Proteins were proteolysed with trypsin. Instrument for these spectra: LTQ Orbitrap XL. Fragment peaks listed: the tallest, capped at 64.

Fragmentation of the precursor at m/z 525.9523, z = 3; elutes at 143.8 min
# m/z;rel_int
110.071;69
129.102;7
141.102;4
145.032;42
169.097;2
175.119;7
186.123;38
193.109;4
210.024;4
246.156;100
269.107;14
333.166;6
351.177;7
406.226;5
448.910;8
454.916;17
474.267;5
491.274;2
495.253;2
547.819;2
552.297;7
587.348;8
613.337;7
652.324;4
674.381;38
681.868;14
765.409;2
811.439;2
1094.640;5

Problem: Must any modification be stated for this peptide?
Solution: The answer is no.

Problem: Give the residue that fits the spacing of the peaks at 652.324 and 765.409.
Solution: gap=113.085; residue=leucine or isoleucine (L/I); residue mass=113.084

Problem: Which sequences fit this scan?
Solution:
#1 NVHMLGLHSILDAR (prob. 99%)

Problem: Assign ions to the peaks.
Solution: 110.07 [Imm-H], 175.12 [y_1], 186.12 [a_2], 246.16 [y_2], 269.11 [internal HM], 333.17 [b_3-H2O], 351.18 [b_3], 406.23 [y_7 2+], 454.92 [y_12 3+], 474.27 [y_4], 491.27 [y_9 2+], 495.25 [b_9 2+], 547.82 [y_10 2+], 587.35 [y_5], 613.34 [y_11 2+], 652.32 [b_6], 674.38 [y_6], 681.87 [y_12 2+], 765.41 [b_7], 811.44 [y_7], 1094.64 [y_10]